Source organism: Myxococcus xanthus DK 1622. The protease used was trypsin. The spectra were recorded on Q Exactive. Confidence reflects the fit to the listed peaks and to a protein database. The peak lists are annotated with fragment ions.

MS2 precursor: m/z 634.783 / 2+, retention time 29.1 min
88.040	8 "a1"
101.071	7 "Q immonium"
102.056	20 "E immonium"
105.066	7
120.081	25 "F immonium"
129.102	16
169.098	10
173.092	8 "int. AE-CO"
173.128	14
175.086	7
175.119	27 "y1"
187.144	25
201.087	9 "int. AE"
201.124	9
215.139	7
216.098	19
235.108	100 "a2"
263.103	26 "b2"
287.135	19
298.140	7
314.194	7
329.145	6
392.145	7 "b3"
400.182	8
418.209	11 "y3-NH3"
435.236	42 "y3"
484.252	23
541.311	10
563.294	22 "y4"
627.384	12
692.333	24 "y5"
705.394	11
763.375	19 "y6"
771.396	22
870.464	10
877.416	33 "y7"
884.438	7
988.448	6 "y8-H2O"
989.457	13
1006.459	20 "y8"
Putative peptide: DFENAEQPYR (99%)
Modified residues: none
Monoisotopic mass: 1267.5469 Da
Bond coverage: 7 of 9
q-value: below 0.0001
Source protein: Uncharacterized protein (MXAN_4912, Q1D2Q4)
Protein positions: 586-595
Species: Myxococcus xanthus
Measured neutral mass: 1267.551 Da
Order not fixed by the main ion series: D1-F2, P8-Y9
Likely co-fragmented peptide: GGVDAVSTVPPDR (2+), giving 329.145 is b4; 400.182 is b5; 484.252 is y4; 771.396 is y7; 870.464 is y8